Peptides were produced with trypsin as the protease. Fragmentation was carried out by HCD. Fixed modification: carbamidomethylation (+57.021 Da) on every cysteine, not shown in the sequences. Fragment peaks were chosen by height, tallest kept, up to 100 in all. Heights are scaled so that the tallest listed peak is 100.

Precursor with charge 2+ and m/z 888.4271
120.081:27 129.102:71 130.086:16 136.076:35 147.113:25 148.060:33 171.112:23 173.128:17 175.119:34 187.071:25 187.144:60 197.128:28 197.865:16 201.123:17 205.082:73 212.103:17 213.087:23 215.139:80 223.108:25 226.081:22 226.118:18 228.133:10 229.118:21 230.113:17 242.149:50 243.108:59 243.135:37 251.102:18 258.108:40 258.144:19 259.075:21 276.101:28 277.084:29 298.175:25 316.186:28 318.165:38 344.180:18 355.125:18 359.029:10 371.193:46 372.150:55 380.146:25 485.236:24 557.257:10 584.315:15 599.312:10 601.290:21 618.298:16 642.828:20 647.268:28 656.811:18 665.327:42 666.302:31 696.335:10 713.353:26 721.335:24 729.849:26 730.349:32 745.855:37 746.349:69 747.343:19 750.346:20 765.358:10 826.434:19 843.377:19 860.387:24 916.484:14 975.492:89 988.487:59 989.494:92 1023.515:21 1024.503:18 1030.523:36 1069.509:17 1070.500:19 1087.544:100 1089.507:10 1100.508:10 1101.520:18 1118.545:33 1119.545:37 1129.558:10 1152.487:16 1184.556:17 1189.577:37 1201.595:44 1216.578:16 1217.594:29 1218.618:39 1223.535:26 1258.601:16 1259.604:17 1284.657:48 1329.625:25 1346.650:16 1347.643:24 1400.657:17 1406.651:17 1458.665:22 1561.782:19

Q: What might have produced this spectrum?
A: GAIEM[Oxidation]EVNKVNQELGE - 99%

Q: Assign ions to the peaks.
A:
b10 1087.54
y2 205.08
b7 746.35
b9 988.49
int NQE 372.15
b3 242.15
b4 371.19
b11 1201.60
b12++ 665.33
y3 318.17
y9 1030.52
y1 148.06
b13++ M+1 730.35
b6 647.27
b13++ 729.85
b12 1329.63
y2-H2O 187.07
int NQEL 485.24
b13-NH3++ 721.34
b8 860.39
b13 1458.67
b11++ 601.29
b10-NH3 1070.50
b12-NH3++ 656.81
b11-NH3 1184.56
y8 916.48
y5-H2O 557.26

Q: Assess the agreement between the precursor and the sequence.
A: A theoretical m/z of 888.4276 puts the error at -0.6 ppm.

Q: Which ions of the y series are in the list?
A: y1, y2, y3, y8 and y9.